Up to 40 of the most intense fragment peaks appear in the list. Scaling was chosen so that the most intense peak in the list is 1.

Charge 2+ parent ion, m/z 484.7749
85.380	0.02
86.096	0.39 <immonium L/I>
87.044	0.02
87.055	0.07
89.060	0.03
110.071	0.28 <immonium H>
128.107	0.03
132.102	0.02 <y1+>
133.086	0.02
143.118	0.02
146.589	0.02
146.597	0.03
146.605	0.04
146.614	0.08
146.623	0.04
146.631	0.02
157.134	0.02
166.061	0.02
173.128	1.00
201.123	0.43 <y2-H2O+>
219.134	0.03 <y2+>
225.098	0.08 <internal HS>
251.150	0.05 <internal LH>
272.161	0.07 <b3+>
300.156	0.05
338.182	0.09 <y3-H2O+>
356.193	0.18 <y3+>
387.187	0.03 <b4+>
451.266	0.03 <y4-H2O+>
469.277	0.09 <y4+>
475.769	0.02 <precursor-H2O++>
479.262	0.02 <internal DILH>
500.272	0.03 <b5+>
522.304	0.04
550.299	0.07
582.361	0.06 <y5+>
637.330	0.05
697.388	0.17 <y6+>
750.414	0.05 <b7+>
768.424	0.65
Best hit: ASIDILHSI (0.70); else TVADITVHI (0.30)
Observed mass: 967.535 Da

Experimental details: Sample: Homo sapiens. Experimental condition: run type: fraction series; strain: SK-N-MC expressing HLA-A*02:01; material: cells; health: Ewing sarcoma; treatment: interferon gamma; dose: 100 IU/mL; time: 24 h; extract: HLA class I peptides (bb7.2 immunoprecipitation); fraction: 8. The spectra come from peptides that were not subjected to protease digestion. Spectra were acquired by HCD fragmentation; the instrument was Orbitrap Fusion.